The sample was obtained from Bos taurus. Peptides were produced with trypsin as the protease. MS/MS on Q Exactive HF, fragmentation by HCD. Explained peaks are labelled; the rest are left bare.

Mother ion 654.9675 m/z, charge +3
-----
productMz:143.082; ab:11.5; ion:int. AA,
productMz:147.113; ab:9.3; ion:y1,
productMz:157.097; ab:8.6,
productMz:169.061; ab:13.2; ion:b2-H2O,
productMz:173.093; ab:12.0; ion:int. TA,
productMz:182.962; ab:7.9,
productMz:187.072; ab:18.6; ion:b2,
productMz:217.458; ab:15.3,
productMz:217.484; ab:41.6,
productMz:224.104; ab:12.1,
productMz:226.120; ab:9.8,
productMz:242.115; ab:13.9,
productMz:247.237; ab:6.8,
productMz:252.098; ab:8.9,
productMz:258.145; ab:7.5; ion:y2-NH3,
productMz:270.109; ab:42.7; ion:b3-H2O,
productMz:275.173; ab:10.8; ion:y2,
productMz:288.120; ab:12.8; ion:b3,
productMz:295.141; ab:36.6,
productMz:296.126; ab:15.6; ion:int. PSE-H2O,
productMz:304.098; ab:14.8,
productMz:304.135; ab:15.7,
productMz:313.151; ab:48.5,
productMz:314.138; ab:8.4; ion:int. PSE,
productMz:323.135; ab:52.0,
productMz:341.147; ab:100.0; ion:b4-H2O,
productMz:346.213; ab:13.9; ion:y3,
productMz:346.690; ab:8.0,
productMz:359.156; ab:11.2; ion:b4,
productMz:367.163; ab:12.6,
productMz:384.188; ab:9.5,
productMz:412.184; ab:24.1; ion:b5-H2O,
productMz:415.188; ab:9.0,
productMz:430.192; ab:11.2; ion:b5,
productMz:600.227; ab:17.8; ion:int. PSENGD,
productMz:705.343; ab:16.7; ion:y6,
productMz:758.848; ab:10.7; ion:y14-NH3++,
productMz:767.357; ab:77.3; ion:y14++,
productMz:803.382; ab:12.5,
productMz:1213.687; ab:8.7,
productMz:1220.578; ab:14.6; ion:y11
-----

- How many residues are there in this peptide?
  19 residues in total.

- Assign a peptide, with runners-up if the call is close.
  EGTAAPSENGDTKTEEAQK
Estimated probability: 99%
Next best: -

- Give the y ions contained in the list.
  y1, y2, y3, y6, y11 and y14.

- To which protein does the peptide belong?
  High mobility group nucleosome-binding domain-containing protein 3 (HMGN3, Q3ZBV4), residues 73 to 91.

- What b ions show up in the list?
  b2, b3, b4 and b5.